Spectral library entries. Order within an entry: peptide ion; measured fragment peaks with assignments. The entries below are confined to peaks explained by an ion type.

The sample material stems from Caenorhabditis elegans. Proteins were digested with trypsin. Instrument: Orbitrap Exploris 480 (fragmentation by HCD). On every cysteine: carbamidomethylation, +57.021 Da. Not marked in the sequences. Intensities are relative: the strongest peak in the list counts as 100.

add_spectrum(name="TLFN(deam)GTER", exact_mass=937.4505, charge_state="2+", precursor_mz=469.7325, peaks=[(120.080,48,"imm(F)"),(158.091,1,"y(1)-NH3"),(175.118,7,"y(1)"),(187.143,100,"a(2)"),(197.127,1,"b(2)-H2O"),(215.138,24,"b(2)"),(287.132,1,"y(2)-NH3"),(344.193,3,"b(3)-H2O"),(362.667,4,"y(6)^2"),(405.210,1,"y(3)"),(462.228,20,"y(4)"),(559.240,3,"y(5)-H2O"),(560.228,3,"y(5)-NH3"),(577.254,35,"y(5)"),(706.311,4,"y(6)-H2O"),(707.302,4,"y(6)-NH3"),(724.322,69,"y(6)"),(837.407,1,"y(7)")])
P(correct): 99%